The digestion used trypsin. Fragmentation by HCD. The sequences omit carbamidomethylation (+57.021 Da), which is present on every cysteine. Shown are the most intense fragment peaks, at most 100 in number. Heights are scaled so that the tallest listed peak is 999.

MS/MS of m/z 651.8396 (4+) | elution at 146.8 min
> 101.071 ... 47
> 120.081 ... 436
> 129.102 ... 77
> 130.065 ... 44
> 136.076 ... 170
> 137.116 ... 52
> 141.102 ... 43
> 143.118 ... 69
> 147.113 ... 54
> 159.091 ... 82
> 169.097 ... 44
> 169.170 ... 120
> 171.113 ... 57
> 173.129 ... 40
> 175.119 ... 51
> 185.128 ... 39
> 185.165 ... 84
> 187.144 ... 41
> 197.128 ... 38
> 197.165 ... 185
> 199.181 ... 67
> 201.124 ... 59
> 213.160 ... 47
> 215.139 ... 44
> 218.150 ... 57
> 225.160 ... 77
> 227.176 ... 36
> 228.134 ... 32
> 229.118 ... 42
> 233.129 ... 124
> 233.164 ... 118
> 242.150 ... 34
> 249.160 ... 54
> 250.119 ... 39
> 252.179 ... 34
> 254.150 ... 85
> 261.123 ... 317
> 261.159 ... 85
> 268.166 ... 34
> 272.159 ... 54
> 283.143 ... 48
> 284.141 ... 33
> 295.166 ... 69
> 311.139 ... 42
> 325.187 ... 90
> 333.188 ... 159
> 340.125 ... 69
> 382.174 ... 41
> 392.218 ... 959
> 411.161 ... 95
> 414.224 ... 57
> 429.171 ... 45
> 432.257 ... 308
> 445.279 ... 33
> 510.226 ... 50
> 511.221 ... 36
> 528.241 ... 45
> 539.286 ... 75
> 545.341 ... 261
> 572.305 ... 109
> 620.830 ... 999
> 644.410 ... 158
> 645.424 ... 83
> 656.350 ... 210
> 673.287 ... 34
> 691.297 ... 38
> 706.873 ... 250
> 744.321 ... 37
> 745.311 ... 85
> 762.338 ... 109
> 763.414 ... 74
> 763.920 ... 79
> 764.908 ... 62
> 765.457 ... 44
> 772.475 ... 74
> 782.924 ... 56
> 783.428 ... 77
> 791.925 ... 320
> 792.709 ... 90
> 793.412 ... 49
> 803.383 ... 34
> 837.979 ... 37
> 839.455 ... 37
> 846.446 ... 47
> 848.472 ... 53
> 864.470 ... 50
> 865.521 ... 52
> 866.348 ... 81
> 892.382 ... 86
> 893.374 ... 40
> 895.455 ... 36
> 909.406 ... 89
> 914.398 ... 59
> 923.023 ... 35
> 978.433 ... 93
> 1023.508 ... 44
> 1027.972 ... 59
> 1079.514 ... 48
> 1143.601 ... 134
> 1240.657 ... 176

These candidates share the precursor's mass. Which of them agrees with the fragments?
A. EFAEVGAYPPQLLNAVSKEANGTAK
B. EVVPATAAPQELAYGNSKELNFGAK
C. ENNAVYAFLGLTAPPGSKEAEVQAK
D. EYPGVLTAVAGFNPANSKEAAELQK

Answer: C
Matched b and y ions: 2 for A, 4 for B, 19 for C and 1 for D.

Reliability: 99%
Annotated peaks: 147.113 [y_1+], 218.150 [y_2+], 445.279 [y_4+], 1143.601 [y_11+], 572.305 [y_11++], 1240.657 [y_12+], 620.830 [y_12++], 414.224 [y_12+++], 656.350 [y_13++], 706.873 [y_14++], 763.414 [y_15++], 791.925 [y_16++], 848.472 [y_17++], 429.171 [b_4+], 528.241 [b_5+], 691.297 [b_6+], 762.338 [b_7+], 909.406 [b_8+], 1079.514 [b_10+], 129.102 [y_1-H2O+], 201.124 [y_2-NH3+], 782.924 [y_16-H2O++], 839.455 [y_17-H2O++], 340.125 [b_3-H2O+], 411.161 [b_4-H2O+], 510.226 [b_5-H2O+], 673.287 [b_6-H2O+], 745.311 [b_7-NH3+], 892.382 [b_8-NH3+], 141.102 [int. AP-CO], 143.118 [int. AV-CO], 169.097 [int. AP], 171.113 [int. AV], 187.144 [int. LT-CO], 197.128 [int. LT-H2O], 215.139 [int. LT], 228.134 [int. VQ], 229.118 [int. EV], 233.164 [int. FL-CO], 254.150 [int. GLT-H2O], 261.159 [int. FL], 272.159 [int. GLT], 382.174 [int. YAF], 101.071 [imm Q], 120.081 [imm F], 136.076 [imm Y], 763.920 [y_15++ iso1], 783.428 [y_16-H2O++ iso1]